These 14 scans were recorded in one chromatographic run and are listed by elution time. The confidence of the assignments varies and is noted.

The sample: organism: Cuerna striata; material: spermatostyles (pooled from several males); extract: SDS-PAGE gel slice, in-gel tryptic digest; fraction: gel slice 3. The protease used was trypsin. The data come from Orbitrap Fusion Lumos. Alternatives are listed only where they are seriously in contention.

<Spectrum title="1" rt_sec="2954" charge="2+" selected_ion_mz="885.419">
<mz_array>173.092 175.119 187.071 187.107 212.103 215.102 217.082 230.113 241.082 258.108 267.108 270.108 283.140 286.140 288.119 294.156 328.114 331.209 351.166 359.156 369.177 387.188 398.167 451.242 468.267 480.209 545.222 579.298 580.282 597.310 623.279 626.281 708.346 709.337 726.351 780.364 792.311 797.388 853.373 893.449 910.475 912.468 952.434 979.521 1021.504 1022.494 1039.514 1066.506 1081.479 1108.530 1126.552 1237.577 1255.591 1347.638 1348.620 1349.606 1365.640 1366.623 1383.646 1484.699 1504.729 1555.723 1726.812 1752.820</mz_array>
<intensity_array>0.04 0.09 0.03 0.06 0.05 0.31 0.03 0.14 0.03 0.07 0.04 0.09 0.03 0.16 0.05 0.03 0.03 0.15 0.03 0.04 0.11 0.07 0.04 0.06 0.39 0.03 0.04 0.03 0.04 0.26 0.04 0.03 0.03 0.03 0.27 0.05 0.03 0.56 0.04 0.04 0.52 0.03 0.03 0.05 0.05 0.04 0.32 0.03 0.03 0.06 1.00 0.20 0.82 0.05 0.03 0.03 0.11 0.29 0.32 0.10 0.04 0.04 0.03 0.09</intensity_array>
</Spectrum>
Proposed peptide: VDATQESELAEEHGVR, 0.99
Formula: C72H116N22O30; Calculated mass: 1768.8228 Da; Order taken from the database: V1-D2, G14-V15
Fragment matches: AT internal 173.092 | y(1)+ 175.119 | DA internal 187.071 | a(2)+ 187.107 | TQ-H2O internal 212.103 | b(2)+ 215.102 | ES internal 217.082 | TQ internal 230.113 | QE internal 258.108 | EH internal 267.108 | DAT-H2O internal 270.108 | b(3)+ 286.140 | DAT internal 288.119 | HGV internal 294.156 | y(3)+ 331.209 | TQE internal 359.156 | b(4)-H2O+ 369.177 | b(4)+ 387.188 | y(4)-NH3+ 451.242 | y(4)+ 468.267 | y(5)-H2O+ 579.298 | y(5)-NH3+ 580.282 | y(5)+ 597.310 | b(6)-H2O+ 626.281 | y(6)-H2O+ 708.346 | y(6)+ 726.351 | y(7)-NH3+ 780.364 | y(7)+ 797.388 | y(8)-NH3+ 893.449 | y(8)+ 910.475 | y(9)-H2O+ 1021.504 | y(9)-NH3+ 1022.494 | y(9)+ 1039.514 | y(10)-H2O+ 1108.530 | y(10)+ 1126.552 | y(11)-H2O+ 1237.577 | y(11)+ 1255.591 | y(12)-H2O+ 1365.640 | y(12)-NH3+ 1366.623 | y(12)+ 1383.646 | y(13)+ 1484.699 | y(14)+ 1555.723

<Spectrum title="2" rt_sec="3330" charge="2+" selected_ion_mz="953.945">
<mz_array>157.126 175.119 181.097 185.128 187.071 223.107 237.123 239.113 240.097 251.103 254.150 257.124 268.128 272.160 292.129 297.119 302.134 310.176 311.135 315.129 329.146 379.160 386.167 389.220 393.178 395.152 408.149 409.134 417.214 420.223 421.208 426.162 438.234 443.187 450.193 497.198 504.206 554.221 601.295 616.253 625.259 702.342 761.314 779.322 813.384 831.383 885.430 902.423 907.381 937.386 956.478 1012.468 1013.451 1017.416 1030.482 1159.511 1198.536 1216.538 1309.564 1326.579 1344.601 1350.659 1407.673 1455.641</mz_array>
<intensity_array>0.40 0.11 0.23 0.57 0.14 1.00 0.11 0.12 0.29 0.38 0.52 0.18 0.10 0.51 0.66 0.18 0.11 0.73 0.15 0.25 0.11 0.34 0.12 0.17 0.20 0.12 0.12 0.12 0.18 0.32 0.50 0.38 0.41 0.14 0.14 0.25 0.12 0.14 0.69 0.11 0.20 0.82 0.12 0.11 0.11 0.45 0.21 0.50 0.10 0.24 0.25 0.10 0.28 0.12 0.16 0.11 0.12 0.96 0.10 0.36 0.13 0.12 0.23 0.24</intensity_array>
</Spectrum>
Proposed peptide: AISYQQGEQAETYQYK, 0.99
Formula: C84H123N21O30; Calculated mass: 1905.8745 Da; Order taken from the database: A1-I2, Y4-Q5, Y15-K16
Fragment matches: b(2)+ 185.128 | GE internal 187.071 | SY-CO internal 223.107 | SY internal 251.103 | b(3)-H2O+ 254.150 | QQ internal 257.124 | b(3)+ 272.160 | YQ internal 292.129 | QGE-H2O internal 297.119 | AET internal 302.134 | y(2)+ 310.176 | EQA-H2O internal 311.135 | QGE internal 315.129 | EQA internal 329.146 | SYQ internal 379.160 | GEQA internal 386.167 | TYQ internal 393.178 | b(4)-H2O+ 417.214 | y(3)-H2O+ 420.223 | y(3)-NH3+ 421.208 | y(3)+ 438.234 | QQGE internal 443.187 | y(4)+ 601.295 | y(5)+ 702.342 | y(6)-H2O+ 813.384 | y(6)+ 831.383 | y(7)+ 902.423 | y(8)-H2O+ 1012.468 | y(8)-NH3+ 1013.451 | y(8)+ 1030.482 | y(9)+ 1159.511 | y(10)-H2O+ 1198.536 | y(10)+ 1216.538 | y(11)-H2O+ 1326.579 | y(11)+ 1344.601 | y(12)-NH3+ 1455.641

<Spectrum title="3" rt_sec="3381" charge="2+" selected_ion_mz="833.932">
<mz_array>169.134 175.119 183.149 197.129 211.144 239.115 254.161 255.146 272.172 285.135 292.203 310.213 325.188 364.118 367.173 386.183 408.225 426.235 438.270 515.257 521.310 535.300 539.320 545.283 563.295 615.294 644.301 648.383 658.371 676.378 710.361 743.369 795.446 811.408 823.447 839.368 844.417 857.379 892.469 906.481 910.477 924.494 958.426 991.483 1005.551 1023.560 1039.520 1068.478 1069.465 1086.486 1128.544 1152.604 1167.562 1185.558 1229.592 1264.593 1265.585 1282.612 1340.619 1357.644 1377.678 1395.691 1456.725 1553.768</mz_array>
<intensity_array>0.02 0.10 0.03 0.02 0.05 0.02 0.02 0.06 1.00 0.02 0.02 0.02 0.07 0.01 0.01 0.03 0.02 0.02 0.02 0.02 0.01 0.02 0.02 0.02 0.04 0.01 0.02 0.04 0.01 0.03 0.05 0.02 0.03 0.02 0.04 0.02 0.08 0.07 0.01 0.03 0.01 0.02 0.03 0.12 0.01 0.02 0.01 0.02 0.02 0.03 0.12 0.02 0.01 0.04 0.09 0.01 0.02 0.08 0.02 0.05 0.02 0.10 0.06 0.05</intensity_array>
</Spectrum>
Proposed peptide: IPVQTHFTVEQDPR, 0.99
Formula: C74H115N21O23; Calculated mass: 1665.8475 Da; Order taken from the database: Q11-D12
Fragment matches: PV-CO internal 169.134 | y(1)+ 175.119 | a(2)+ 183.149 | PV internal 197.129 | b(2)+ 211.144 | TH internal 239.115 | y(2)-H2O+ 254.161 | y(2)-NH3+ 255.146 | y(2)+ 272.172 | HF internal 285.135 | b(3)-H2O+ 292.203 | b(3)+ 310.213 | PVQ internal 325.188 | QTH internal 367.173 | THF internal 386.183 | PVQT internal 426.235 | b(4)+ 438.270 | y(4)+ 515.257 | b(5)-H2O+ 521.310 | b(5)+ 539.320 | PVQTH internal 563.295 | y(10)++ 615.294 | y(5)+ 644.301 | a(6)+ 648.383 | b(6)-H2O+ 658.371 | b(6)+ 676.378 | PVQTHF internal 710.361 | y(6)+ 743.369 | a(7)+ 795.446 | b(7)+ 823.447 | y(7)+ 844.417 | b(8)-H2O+ 906.481 | b(8)+ 924.494 | y(8)+ 991.483 | b(9)-H2O+ 1005.551 | b(9)+ 1023.560 | y(9)+ 1128.544 | b(10)+ 1152.604 | y(10)+ 1229.592 | y(11)-NH3+ 1340.619 | y(11)+ 1357.644 | b(12)-H2O+ 1377.678 | b(12)+ 1395.691 | y(12)+ 1456.725 | y(13)+ 1553.768

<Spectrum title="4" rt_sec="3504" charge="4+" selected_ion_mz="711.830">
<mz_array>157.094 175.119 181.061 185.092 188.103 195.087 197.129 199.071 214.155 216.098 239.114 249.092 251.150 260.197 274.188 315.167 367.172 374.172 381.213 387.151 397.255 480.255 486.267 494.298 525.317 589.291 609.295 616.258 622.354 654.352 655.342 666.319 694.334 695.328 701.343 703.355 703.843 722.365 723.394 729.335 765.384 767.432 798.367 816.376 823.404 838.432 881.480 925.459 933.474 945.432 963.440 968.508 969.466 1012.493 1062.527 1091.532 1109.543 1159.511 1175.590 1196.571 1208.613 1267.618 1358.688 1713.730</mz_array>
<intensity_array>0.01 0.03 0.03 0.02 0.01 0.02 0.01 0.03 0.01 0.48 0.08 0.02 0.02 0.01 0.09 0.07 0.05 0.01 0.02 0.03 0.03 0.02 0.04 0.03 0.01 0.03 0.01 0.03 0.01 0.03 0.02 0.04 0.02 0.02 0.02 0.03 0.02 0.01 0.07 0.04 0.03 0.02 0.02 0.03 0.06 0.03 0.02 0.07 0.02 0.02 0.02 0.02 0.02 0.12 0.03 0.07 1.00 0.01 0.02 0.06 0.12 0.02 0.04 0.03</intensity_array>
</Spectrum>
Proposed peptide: THQIEGVYSNHGTC[Carbamidomethyl]EYSNLEQHLK, 0.90
Formula: C121H182N36O42S; Calculated mass: 2843.2933 Da; Protein: Spermatogenesis-associated protein 17 (g.13905, A0A1B6F9Y0); Order taken from the database: T1-H2, Y8-E15, L23-K24
Fragment matches: b(2)+ 239.114 | y(2)+ 260.197 | b(3)+ 367.172 | y(3)+ 397.255 | b(4)+ 480.255 | y(4)+ 525.317 | b(5)+ 609.295 | y(5)+ 654.352 | b(6)+ 666.319 | b(7)+ 765.384 | y(6)+ 767.432 | y(7)+ 881.480 | y(8)+ 968.508 | b(15)+ 1713.730

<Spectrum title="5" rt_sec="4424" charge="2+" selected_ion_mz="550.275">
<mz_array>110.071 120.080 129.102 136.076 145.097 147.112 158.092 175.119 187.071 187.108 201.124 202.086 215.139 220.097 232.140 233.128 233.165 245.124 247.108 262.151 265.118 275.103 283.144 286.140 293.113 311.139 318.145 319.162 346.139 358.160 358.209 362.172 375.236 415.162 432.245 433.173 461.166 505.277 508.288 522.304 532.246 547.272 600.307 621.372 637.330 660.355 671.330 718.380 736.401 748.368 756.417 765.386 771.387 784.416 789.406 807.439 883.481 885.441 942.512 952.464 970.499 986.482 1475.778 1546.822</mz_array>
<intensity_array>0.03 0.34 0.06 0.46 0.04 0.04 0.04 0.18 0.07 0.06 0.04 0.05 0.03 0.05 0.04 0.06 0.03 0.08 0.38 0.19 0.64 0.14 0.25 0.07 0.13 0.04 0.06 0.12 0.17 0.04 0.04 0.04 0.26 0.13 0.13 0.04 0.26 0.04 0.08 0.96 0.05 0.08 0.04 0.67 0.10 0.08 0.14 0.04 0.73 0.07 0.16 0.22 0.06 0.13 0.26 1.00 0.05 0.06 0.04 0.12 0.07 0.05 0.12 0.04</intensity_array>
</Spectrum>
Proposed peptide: EYADVFLSR, 0.99
Formula: C50H74N12O16; Calculated mass: 1098.5346 Da; Order taken from the database: none
Fragment matches: immonium F 120.080 | immonium Y 136.076 | y(1)-NH3+ 158.092 | y(1)+ 175.119 | AD internal 187.071 | LS internal 201.124 | y(2)-NH3+ 245.124 | y(2)+ 262.151 | a(2)+ 265.118 | b(2)-H2O+ 275.103 | ADV internal 286.140 | b(2)+ 293.113 | b(3)-H2O+ 346.139 | y(3)-NH3+ 358.209 | DVF internal 362.172 | y(3)+ 375.236 | b(4)-H2O+ 461.166 | y(4)-NH3+ 505.277 | y(4)+ 522.304 | y(5)+ 621.372 | y(6)+ 736.401 | y(7)+ 807.439 | y(8)+ 970.499

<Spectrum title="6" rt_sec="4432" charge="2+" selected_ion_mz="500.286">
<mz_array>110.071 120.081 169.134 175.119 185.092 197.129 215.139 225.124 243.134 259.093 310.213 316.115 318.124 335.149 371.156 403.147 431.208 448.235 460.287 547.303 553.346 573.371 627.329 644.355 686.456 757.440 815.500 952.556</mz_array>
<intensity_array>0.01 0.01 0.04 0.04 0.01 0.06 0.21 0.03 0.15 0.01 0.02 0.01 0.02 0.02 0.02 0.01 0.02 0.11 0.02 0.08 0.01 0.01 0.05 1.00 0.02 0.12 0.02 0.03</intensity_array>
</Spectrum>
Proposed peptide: EIIPVLC[Carbamidomethyl]R, 0.99
Formula: C44H78N12O12S; Calculated mass: 998.5583 Da; Protein: CHK kinase-like domain-containing protein (g.38513, A0A1B6F250); Order taken from the database: E1-I2
Fragment matches: PV-CO internal 169.134 | y(1)+ 175.119 | PV internal 197.129 | a(2)+ 215.139 | b(2)-H2O+ 225.124 | b(2)+ 243.134 | IPV internal 310.213 | y(2)-NH3+ 318.124 | y(2)+ 335.149 | y(3)-NH3+ 431.208 | y(3)+ 448.235 | y(4)+ 547.303 | y(5)-NH3+ 627.329 | y(5)+ 644.355 | y(6)+ 757.440
Likely interfering peptide: DSITEHEIITLAR (3+, m/z 499.94): y(4)+ 460.287 | y(5)+ 573.371 | y(6)+ 686.456 | y(7)+ 815.500 | y(8)+ 952.556

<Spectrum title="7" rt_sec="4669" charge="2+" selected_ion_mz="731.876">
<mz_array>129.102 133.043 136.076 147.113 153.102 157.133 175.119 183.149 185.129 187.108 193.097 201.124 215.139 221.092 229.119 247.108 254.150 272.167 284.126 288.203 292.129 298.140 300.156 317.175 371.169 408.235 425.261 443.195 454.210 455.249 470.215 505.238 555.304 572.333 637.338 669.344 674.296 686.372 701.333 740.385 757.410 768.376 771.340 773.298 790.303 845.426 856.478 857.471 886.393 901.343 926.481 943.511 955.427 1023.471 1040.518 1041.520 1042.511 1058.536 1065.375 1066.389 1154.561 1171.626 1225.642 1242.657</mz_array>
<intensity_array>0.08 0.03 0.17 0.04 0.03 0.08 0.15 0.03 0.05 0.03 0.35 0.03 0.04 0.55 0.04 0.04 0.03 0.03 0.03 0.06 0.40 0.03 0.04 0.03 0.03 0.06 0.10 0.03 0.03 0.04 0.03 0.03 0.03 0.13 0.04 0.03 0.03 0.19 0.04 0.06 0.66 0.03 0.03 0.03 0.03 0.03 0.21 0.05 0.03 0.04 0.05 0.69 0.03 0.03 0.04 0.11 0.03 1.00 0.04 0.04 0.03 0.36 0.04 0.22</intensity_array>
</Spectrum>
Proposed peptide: GYALDSVANFHLR, 0.99
Formula: C66H99N19O19; Calculated mass: 1461.7365 Da; Protein: Malonyl-CoA decarboxylase C-terminal domain-containing protein (g.17887, A0A1B6GPL9); Order taken from the database: G1-Y2
Fragment matches: immonium Y 136.076 | AL-CO internal 157.133 | y(1)+ 175.119 | AL internal 185.129 | SV internal 187.108 | a(2)+ 193.097 | LD-CO internal 201.124 | b(2)+ 221.092 | LD internal 229.119 | y(2)+ 288.203 | b(3)+ 292.129 | ALD internal 300.156 | y(3)-NH3+ 408.235 | y(3)+ 425.261 | ANFH internal 470.215 | y(4)-NH3+ 555.304 | y(4)+ 572.333 | y(5)-NH3+ 669.344 | y(5)+ 686.372 | y(6)-NH3+ 740.385 | y(6)+ 757.410 | y(7)+ 856.478 | y(8)-NH3+ 926.481 | y(8)+ 943.511 | y(9)-H2O+ 1040.518 | y(9)-NH3+ 1041.520 | y(9)+ 1058.536 | y(10)+ 1171.626 | y(11)-NH3+ 1225.642 | y(11)+ 1242.657

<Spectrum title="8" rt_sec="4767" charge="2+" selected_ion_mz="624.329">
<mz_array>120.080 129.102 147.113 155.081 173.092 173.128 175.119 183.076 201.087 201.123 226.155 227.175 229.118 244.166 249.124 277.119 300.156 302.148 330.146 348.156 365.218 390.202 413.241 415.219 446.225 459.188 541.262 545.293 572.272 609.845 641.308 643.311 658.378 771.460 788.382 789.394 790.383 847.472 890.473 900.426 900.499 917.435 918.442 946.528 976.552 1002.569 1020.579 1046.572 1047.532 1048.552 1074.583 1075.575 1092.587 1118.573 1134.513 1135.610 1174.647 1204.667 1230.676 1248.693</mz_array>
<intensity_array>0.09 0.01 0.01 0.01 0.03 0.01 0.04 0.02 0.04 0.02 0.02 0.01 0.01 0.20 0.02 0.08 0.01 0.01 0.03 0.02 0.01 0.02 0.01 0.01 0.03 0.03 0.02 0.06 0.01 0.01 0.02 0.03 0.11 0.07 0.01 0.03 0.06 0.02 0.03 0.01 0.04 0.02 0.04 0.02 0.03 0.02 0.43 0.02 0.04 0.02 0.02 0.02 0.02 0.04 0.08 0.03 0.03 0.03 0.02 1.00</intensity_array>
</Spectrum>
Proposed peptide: EAFEILVSDPK, 0.99
Formula: C57H90N12O19; Calculated mass: 1246.6445 Da; Protein: Succinate--CoA ligase [ADP-forming] subunit beta, mitochondrial (g.22201, A0A1B6FSU6); Order taken from the database: E1-A2, S8-D9
Fragment matches: immonium F 120.080 | y(1)-H2O+ 129.102 | y(1)+ 147.113 | a(2)+ 173.092 | b(2)-H2O+ 183.076 | b(2)+ 201.087 | y(2)-H2O+ 226.155 | y(2)+ 244.166 | b(3)-H2O+ 330.146 | b(3)+ 348.156 | FEI internal 390.202 | LVSD internal 415.219 | y(4)+ 446.225 | b(4)-H2O+ 459.188 | y(5)+ 545.293 | b(5)-H2O+ 572.272 | y(6)+ 658.378 | y(7)+ 771.460 | y(8)+ 900.499

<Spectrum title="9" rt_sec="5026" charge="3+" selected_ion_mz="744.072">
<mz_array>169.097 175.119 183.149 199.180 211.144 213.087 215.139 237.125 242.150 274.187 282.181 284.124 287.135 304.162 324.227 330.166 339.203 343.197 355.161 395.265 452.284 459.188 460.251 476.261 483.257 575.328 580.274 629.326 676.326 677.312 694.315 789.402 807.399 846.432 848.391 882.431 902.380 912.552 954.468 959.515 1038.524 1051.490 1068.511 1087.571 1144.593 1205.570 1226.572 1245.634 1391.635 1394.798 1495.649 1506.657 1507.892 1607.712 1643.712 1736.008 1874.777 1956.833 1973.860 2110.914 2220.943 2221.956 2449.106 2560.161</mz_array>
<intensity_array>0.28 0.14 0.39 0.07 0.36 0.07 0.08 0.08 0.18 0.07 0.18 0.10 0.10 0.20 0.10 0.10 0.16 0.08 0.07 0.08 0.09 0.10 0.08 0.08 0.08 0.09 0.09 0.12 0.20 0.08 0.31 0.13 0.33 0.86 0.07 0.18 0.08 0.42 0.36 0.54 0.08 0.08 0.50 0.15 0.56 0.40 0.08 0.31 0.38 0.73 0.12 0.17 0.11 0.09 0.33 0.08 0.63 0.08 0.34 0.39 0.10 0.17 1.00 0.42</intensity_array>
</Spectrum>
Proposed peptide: ETYTIDIPADAKPLQNITVK, 0.60
Fragment matches: b(2)-H2O+ 213.087 | y(6)-NH3++ 343.197 | y(8)+ 912.552 | y(13)+ 1394.798 | y(14)+ 1507.892 | y(16)+ 1736.008

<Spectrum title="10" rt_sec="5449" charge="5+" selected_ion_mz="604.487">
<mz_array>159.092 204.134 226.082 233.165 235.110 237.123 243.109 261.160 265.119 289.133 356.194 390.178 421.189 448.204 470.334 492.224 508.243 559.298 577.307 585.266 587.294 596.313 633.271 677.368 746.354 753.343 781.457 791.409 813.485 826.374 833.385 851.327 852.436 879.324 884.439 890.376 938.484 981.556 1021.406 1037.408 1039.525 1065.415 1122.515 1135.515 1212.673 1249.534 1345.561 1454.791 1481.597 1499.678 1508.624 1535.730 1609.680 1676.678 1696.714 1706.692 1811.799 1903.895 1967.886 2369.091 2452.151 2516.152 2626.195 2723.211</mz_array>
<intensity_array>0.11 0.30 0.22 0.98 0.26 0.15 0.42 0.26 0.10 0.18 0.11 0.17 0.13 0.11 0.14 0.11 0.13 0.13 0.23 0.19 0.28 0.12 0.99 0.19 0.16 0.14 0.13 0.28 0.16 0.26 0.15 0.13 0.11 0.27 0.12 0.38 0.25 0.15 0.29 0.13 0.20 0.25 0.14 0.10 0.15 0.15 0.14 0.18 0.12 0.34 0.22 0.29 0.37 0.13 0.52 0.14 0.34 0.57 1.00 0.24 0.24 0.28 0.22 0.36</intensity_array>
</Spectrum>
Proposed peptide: FLNQFIC[Carbamidomethyl]KPNWAHIDLMGTM[Oxidation]HEDGK, 0.90
Formula: C134H200N36O38S3; Calculated mass: 3017.3986 Da; Protein: Cytosol aminopeptidase domain-containing protein (g.36720, A0A1B6EUW7); Order taken from the database: F1-L2, N3-Q4, I6-K8, P9-A12, H13-I14, D15-L16, G18-M20, E22-D23, G24-K25
Fragment matches: immonium W 159.092 | y(2)+ 204.134 | a(2)+ 233.165 | b(2)+ 261.160 | LNQ internal 356.194 | NQF internal 390.178 | FIC[Carbamidomethyl] internal 421.189 | y(4)+ 448.204 | y(5)+ 585.266 | y(8)-CH4SO+ 826.374 | y(8)+ 890.376 | y(9)+ 1021.406 | y(11)+ 1249.534 | y(12)-NH3+ 1345.561 | y(13)+ 1499.678 | y(17)+ 1967.886 | y(20)+ 2369.091 | y(21)-CH4SO+ 2452.151 | y(21)+ 2516.152 | y(22)-H2O+ 2626.195

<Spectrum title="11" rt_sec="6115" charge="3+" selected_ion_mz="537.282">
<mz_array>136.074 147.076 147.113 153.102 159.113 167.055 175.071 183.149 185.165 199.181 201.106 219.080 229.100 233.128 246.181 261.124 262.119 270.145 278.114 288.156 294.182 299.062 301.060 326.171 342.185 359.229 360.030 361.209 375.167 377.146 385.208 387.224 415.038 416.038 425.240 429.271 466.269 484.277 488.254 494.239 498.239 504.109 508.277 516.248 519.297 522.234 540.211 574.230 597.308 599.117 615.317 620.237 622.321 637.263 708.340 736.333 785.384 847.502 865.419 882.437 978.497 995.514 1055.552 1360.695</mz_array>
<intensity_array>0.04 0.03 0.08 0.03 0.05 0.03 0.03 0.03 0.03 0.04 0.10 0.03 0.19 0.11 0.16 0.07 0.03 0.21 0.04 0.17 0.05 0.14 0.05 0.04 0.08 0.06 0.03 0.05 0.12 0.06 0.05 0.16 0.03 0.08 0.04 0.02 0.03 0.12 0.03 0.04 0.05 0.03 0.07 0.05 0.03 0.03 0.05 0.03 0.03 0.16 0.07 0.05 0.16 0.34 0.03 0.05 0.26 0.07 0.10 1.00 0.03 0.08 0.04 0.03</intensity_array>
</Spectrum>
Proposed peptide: SSLVPMLPYNFDVK, 0.99
Formula: C75H116N16O21S; Calculated mass: 1608.8222 Da; Protein: Uncharacterized protein (g.21489, A0A1B6GVQ4); Order taken from the database: none
Fragment matches: immonium Y 136.074 | a(2)+ 147.076 | y(1)+ 147.113 | b(2)+ 175.071 | PM-CO internal 201.106 | PM internal 229.100 | PY-CO internal 233.128 | y(2)+ 246.181 | PY internal 261.124 | NF internal 262.119 | b(3)-H2O+ 270.145 | YN internal 278.114 | b(3)+ 288.156 | PML internal 342.185 | a(4)+ 359.229 | y(3)+ 361.209 | PYN internal 375.167 | NFD internal 377.146 | b(4)+ 387.224 | b(5)-H2O+ 466.269 | b(5)+ 484.277 | LPYN internal 488.254 | y(4)+ 508.277 | PYNF internal 522.234 | YNFD internal 540.211 | b(6)-H2O+ 597.308 | b(6)+ 615.317 | y(5)+ 622.321 | PYNFD internal 637.263 | PYNFDV internal 736.333 | y(6)+ 785.384 | y(7)+ 882.437 | y(8)-NH3+ 978.497 | y(8)+ 995.514

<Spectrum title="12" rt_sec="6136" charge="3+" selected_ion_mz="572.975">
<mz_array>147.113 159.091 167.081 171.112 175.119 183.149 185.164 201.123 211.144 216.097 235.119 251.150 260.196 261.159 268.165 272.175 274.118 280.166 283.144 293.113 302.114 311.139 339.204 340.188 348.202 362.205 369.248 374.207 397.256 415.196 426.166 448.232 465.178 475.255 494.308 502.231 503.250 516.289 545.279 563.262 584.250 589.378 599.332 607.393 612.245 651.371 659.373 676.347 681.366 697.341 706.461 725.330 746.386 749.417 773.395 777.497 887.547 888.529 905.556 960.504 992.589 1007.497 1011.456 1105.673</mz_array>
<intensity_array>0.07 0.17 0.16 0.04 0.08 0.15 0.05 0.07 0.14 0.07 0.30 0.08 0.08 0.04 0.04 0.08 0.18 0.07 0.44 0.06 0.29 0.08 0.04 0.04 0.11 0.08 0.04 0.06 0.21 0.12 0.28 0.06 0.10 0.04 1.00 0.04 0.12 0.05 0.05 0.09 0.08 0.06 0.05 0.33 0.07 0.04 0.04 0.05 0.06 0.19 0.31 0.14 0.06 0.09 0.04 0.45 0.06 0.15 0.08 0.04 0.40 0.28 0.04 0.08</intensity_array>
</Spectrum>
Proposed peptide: FYDWLSQAVLPHLK, 0.99
Formula: C84H121N19O20; Calculated mass: 1715.9035 Da; Protein: Uncharacterized protein (g.32721, A0A1B6FXL1); Order taken from the database: F1-Y2
Fragment matches: y(1)+ 147.113 | immonium W 159.091 | AV internal 171.112 | LP-CO internal 183.149 | LS internal 201.123 | LP internal 211.144 | SQ internal 216.097 | PH internal 235.119 | HL internal 251.150 | y(2)+ 260.196 | DW-CO internal 274.118 | a(2)+ 283.144 | DW internal 302.114 | b(2)+ 311.139 | LPH internal 348.202 | y(3)+ 397.256 | DWL internal 415.196 | b(3)+ 426.166 | YDW internal 465.178 | y(4)+ 494.308 | DWLS internal 502.231 | a(4)+ 584.250 | y(5)+ 607.393 | b(4)+ 612.245 | y(6)+ 706.461 | b(5)+ 725.330 | y(7)+ 777.497 | y(8)-NH3+ 888.529 | y(8)+ 905.556 | y(9)+ 992.589 | b(8)+ 1011.456 | y(10)+ 1105.673

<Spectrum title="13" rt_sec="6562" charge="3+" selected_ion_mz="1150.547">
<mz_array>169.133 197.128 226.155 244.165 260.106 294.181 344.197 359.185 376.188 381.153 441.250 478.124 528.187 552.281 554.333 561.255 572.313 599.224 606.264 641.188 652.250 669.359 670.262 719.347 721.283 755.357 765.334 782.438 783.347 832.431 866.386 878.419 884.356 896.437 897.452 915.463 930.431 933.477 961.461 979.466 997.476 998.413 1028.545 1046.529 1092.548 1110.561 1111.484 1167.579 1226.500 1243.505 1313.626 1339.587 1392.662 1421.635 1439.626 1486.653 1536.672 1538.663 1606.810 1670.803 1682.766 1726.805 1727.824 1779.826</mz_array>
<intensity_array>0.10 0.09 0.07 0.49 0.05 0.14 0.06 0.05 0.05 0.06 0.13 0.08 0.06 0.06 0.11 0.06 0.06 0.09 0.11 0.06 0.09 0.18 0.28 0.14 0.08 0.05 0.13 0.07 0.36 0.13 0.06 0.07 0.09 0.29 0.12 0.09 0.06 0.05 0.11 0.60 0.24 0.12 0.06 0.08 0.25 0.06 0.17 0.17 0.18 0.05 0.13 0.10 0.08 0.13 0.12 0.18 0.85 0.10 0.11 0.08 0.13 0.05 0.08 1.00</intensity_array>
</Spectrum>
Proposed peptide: ENHM[Oxidation]AALLTIGSSSIEPPVFLDLNYC[Carbamidomethyl]SDDPK, 0.99
Formula: C150H233N37O52S2; Calculated mass: 3448.6167 Da; Order taken from the database: E1-H3, S12-E16, P18-V19, L23-N24, S27-D29, P30-K31
Fragment matches: PV-CO internal 169.133 | PV internal 197.128 | y(2)-H2O+ 226.155 | y(2)+ 244.165 | PPV internal 294.181 | PVF internal 344.197 | FLD internal 376.188 | b(3)+ 381.153 | PPVF internal 441.250 | C[Carbamidomethyl]SDD internal 478.124 | b(4)+ 528.187 | PPVFL internal 554.333 | y(5)+ 561.255 | b(5)+ 599.224 | b(6)-CH4SO+ 606.264 | b(6)-H2O+ 652.250 | PPVFLD internal 669.359 | b(6)+ 670.262 | b(7)-CH4SO+ 719.347 | y(6)+ 721.283 | b(7)-H2O+ 765.334 | b(7)+ 783.347 | b(8)-CH4SO+ 832.431 | b(8)-H2O+ 878.419 | y(7)+ 884.356 | b(8)+ 896.437 | b(9)-CH4SO+ 933.477 | b(9)-H2O+ 979.466 | b(9)+ 997.476 | b(10)-H2O+ 1092.548 | b(10)+ 1110.561 | y(9)+ 1111.484 | b(11)+ 1167.579 | y(10)+ 1226.500 | y(11)+ 1339.587 | y(12)+ 1486.653 | b(16)-CH4SO+ 1606.810 | b(16)+ 1670.803 | y(14)+ 1682.766 | y(15)+ 1779.826

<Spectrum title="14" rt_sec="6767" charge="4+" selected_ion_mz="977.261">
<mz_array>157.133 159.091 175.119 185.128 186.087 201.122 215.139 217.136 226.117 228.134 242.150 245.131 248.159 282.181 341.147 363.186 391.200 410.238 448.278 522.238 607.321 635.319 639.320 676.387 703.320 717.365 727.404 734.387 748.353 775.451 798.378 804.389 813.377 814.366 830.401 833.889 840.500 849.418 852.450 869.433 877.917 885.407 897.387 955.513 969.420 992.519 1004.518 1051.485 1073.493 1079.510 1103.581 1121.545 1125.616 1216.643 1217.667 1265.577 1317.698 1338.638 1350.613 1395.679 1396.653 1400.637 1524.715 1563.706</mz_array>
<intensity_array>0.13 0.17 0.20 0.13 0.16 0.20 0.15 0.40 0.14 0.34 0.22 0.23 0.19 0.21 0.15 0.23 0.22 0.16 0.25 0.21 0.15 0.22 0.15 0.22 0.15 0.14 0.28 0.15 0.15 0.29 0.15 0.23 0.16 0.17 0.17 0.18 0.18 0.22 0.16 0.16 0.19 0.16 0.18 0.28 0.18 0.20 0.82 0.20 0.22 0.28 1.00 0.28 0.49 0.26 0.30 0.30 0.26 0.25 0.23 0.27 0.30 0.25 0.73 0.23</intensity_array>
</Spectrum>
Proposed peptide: MLYNIVDSTSNVANNAIVQLSVQNTLVNDVDLSLTK, 0.90
Formula: C168H281N45O59S; Calculated mass: 3905.0092 Da; Order taken from the database: M1-L2, Y3-N4, S8-L26, N28-D29, D31-L32, S33-L34, T35-K36
Fragment matches: a(2)+ 217.136 | b(2)+ 245.131 | y(2)+ 248.159 | y(4)+ 448.278 | b(4)+ 522.238 | a(5)+ 607.321 | b(5)+ 635.319 | y(6)+ 676.387 | b(6)-NH3+ 717.365 | b(6)+ 734.387 | y(7)+ 775.451 | b(7)+ 849.418 | y(9)+ 1004.518 | y(10)+ 1103.581